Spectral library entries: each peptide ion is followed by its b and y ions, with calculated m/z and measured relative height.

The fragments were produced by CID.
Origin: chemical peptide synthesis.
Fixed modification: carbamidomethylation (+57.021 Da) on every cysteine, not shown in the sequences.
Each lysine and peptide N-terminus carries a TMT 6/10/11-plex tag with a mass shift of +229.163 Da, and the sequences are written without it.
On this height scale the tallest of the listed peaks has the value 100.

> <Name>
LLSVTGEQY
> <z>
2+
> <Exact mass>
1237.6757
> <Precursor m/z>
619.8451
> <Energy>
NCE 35
(1057.609 19) [b8]
(929.551 100) [b7]
(896.436 23) [y8]
(800.508 29) [b6]
(783.352 16) [y7]
(743.486 77) [b5]
(696.320 3) [y6]
(642.439 87) [b4]
(597.251 94) [y5]
(543.370 6) [b3]
(496.204 16) [y4]
(456.338 58) [b2]
(439.182 13) [y3]
(343.254 35) [b1]
(310.140 32) [y2]
(182.081 3) [y1]

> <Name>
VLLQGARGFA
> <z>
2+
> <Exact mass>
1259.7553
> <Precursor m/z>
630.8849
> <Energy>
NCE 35
(967.625 1) [b7]
(932.531 97) [y9]
(819.447 59) [y8]
(811.524 24) [b6]
(740.487 19) [b5]
(706.363 28) [y7]
(683.465 42) [b4]
(586.361 56) [b9²⁺]
(578.305 33) [y6]
(555.407 34) [b3]
(521.283 4) [y5]
(512.827 17) [b8²⁺]
(484.316 100) [b7²⁺]
(466.769 2) [y9²⁺]
(450.246 3) [y4]
(442.323 53) [b2]
(329.239 52) [b1]
(294.145 1) [y3]
(237.123 2) [y2]

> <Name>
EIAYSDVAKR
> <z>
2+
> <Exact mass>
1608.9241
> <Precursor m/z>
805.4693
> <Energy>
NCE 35
(1435.820 18) [b9]
(1251.726 24) [y9]
(1138.642 34) [y8]
(1078.562 9) [b8]
(1067.605 26) [y7]
(1007.525 10) [b7]
(908.456 97) [b6]
(904.541 22) [y6]
(817.509 6) [y5]
(793.429 6) [b5]
(718.414 25) [b9²⁺]
(706.397 20) [b4]
(702.482 100) [y4]
(626.367 27) [y9²⁺]
(603.414 7) [y3]
(569.825 4) [y8²⁺]
(543.334 31) [b3]
(534.306 2) [y7²⁺]
(532.377 3) [y2]
(472.297 28) [b2]
(359.213 32) [b1]

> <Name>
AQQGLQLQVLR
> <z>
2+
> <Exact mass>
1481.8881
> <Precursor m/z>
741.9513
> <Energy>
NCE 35
(1308.784 58) [b10]
(1195.700 49) [b9]
(1182.695 74) [y10]
(1096.631 53) [b8]
(1054.637 70) [y9]
(968.573 53) [b7]
(926.578 88) [y8]
(869.557 19) [y7]
(855.489 100) [b6]
(756.473 29) [y6]
(727.430 60) [b5]
(628.414 32) [y5]
(614.346 57) [b4]
(557.324 52) [b3]
(515.330 23) [y4]
(429.266 51) [b2]
(387.271 13) [y3]
(301.207 41) [b1]
(288.203 8) [y2]

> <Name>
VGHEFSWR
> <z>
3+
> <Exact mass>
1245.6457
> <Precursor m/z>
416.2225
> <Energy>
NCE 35
(724.341 36) [y5]
(652.362 4) [b4]
(595.299 80) [y4]
(536.774 3) [b7²⁺]
(523.319 56) [b3]
(459.714 2) [y7²⁺]
(448.230 46) [y3]
(443.735 5) [b6²⁺]
(431.204 4) [y6²⁺]
(400.219 27) [b5²⁺]
(386.260 51) [b2]
(362.674 3) [y5²⁺]
(361.198 15) [y2]
(329.239 3) [b1]
(326.684 100) [b4²⁺]
(298.153 1) [y4²⁺]
(262.163 71) [b3²⁺]
(224.619 3) [y3²⁺]
(175.119 12) [y1]

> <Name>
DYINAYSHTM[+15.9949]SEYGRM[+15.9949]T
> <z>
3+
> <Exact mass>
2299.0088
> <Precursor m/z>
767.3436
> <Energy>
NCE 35
(1107.445 45) [y9]
(1090.983 9) [b16²⁺]
(1056.520 64) [b7]
(1017.465 18) [b15²⁺]
(1006.397 36) [y8]
(978.417 18) [y16²⁺]
(969.488 64) [b6]
(939.414 18) [b14²⁺]
(910.904 27) [b13²⁺]
(859.361 36) [y7]
(829.372 45) [b12²⁺]
(806.425 45) [b5]
(735.387 91) [b4]
(721.335 73) [b10²⁺]
(666.271 36) [y11²⁺]
(647.817 100) [b9²⁺]
(643.287 45) [y5]
(622.755 36) [y10²⁺]
(621.345 18) [b3]
(597.293 36) [b8²⁺]
(508.260 9) [b2]
(480.223 18) [y4]
(345.197 36) [b1]